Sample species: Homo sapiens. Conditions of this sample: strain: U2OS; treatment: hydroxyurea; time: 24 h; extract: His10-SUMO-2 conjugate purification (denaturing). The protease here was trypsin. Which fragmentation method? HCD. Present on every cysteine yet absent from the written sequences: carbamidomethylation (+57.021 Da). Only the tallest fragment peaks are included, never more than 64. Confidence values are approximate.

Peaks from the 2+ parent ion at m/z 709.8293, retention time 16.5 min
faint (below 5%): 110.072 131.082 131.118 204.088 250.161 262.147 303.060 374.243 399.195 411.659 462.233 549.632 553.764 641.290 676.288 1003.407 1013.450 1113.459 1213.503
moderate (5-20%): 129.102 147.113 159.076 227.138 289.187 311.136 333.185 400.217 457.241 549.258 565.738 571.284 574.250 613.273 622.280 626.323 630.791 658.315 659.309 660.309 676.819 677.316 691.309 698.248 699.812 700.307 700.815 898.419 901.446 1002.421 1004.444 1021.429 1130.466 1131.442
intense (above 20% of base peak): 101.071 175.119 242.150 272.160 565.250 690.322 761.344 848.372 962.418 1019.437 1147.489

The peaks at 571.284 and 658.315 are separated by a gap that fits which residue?
Gap 87.031: serine (S), residue mass 87.032.

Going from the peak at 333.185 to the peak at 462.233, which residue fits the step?
They sit 129.048 apart, and that matches glutamate (E) (residue mass 129.043).

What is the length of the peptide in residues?
A total of 14 residues.

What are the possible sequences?
SALQGNSPDSEASR
Chance of being right: 99%

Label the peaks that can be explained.
101.071 imm. Q | 131.082 a2 | 159.076 b2 | 175.119 y1 | 242.150 LQ internal | 262.147 y2 | 272.160 b3 | 333.185 y3 | 400.217 b4 | 457.241 b5 | 462.233 y4 | 549.258 y5 | 565.250 y11-H2O^2 | 565.738 y11-NH3^2 | 571.284 b6 | 574.250 y11^2 | 622.280 y12-NH3^2 | 630.791 y12^2 | 641.290 b7-NH3 | 658.315 b7 | 700.815 precursor-H2O^2 | 761.344 y7 | 848.372 y8 | 962.418 y9 | 1002.421 y10-NH3 | 1019.437 y10 | 1130.466 y11-NH3 | 1147.489 y11

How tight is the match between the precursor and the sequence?
Calculated m/z 709.8290 implies an error of +0.5 ppm.